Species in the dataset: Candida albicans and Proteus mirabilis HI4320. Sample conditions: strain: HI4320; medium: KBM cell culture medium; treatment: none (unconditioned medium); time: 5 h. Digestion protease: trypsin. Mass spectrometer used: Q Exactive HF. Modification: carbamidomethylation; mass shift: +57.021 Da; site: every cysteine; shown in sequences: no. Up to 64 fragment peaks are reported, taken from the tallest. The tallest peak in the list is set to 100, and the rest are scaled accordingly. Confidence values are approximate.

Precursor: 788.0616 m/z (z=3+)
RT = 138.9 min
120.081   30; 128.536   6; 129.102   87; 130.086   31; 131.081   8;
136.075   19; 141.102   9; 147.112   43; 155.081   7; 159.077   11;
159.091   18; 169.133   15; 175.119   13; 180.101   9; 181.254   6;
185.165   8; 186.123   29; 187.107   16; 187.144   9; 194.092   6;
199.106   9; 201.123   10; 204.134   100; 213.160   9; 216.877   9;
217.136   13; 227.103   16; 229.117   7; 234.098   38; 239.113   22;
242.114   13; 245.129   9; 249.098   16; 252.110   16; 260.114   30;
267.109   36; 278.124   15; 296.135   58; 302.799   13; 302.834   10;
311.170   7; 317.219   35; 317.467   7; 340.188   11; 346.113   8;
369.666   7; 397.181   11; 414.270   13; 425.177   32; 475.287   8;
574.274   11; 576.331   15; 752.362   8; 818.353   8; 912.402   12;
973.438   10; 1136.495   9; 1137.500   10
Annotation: 129.102 = y1-H2O, 130.086 = y1-NH3, 131.081 = a2, 136.075 = imm Y, 147.112 = y1, 159.077 = b2, 186.123 = y2-H2O, 187.107 = y2-NH3, 201.123 = y4-NH3^2, 204.134 = y2, 278.124 = b3-H2O, 296.135 = b3, 317.219 = y3, 397.181 = a4, 425.177 = b4, 475.287 = y5, 576.331 = y6
Possible identities: {"GTHEYCDVLDRVDIITGTLGK": 0.90}
Elemental formula: C101H164N28O35S; Mass error: -0.2 ppm; Share of listed intensity explained: 50%; Bond coverage: 8 of 20; Species: Proteus mirabilis; Residues the ladder does not order: G1-T2, Y5-I15, G17-T18